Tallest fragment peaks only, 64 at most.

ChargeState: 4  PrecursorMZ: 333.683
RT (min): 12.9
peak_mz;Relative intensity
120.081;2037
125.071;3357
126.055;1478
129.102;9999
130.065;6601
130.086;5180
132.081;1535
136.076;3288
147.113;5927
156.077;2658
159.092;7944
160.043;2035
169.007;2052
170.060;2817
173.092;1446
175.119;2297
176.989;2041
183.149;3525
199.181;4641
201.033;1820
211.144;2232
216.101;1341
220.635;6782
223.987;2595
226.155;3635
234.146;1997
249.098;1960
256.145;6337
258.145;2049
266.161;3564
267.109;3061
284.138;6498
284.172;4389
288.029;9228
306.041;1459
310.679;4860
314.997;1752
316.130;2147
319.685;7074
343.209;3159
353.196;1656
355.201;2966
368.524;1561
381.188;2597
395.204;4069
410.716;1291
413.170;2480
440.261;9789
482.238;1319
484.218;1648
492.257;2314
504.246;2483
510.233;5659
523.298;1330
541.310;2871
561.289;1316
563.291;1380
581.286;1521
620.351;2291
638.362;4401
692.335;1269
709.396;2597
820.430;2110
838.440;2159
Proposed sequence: IPPWEAPKEHK - 99%
Formula: C63H94N16O16; Theoretical neutral mass: 1330.7034 Da; Explained intensity: 44%; Species: Homo sapiens; Observed mass: 1330.703 Da; Cleavage: one end was not made by the enzyme; Order not fixed by the main ion series: I1-P2, P3-W4, K8-E9
Labelled peaks:
* 129.10 = y1-H2O
* 130.09 = y1-NH3
* 147.11 = y1
* 159.09 = imm. W
* 183.15 = a2
* 211.14 = b2
* 266.16 = y2-H2O
* 284.17 = y2
* 310.68 = y5-H2O++
* 319.69 = y5++
* 355.20 = y6++
* 395.20 = y3-H2O
* 410.72 = y7-H2O++
* 484.22 = internal PWEA
* 492.26 = internal PKEH
* 504.25 = y8-NH3++
* 510.23 = internal PPWE
* 523.30 = y4-H2O
* 541.31 = y4
* 561.29 = y9++
* 620.35 = y5-H2O
* 638.36 = y5
* 709.40 = y6
* 820.43 = y7-H2O
* 838.44 = y7

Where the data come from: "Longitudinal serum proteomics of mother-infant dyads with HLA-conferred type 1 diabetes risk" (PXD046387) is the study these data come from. The analysed material came from Homo sapiens. Recorded for this sample: material: serum; clinical group: HLA-conferred type 1 diabetes risk; time: time of delivery. The sample was digested using trypsin. How were the spectra acquired? On Q Exactive HF, using HCD.